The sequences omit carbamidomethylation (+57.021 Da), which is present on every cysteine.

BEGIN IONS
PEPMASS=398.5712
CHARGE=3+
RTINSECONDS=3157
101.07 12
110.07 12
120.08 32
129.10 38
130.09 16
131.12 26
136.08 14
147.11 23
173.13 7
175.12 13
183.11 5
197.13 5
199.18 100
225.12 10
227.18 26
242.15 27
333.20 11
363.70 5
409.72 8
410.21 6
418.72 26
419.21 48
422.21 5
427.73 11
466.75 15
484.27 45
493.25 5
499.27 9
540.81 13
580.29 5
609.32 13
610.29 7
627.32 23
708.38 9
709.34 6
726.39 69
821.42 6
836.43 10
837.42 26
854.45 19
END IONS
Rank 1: LLQEHNKALK
Confidence in the match: strong
Alternatives: IITTVHPREK (very weak)
More than one sequence is compatible with the scan.
Calculated monoisotopic mass: 1192.6928 Da; Mass error: -0.9 ppm; Matched intensity: 37%; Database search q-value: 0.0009; Protein match: Optineurin (Optn, Q8K3K8); Protein positions: 399-408; Neutral mass: 1192.692 Da; Order not shown by the fragments: Q3-E4, H5-L9
Identified fragments, assuming the first: 101.07: immonium Q, 110.07: immonium H, 129.10: y1-H2O, 130.09: y1-NH3, 147.11: y1, 199.18: a2, 227.18: b2, 484.27: b4, 540.81: y9++

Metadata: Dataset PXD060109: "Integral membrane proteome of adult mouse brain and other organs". The sample originates from Mus musculus. Sample details: genotype: wild type; material: lung; extract: integral membrane fraction (carbonate-extracted); time: adult. Proteins were proteolysed with trypsin.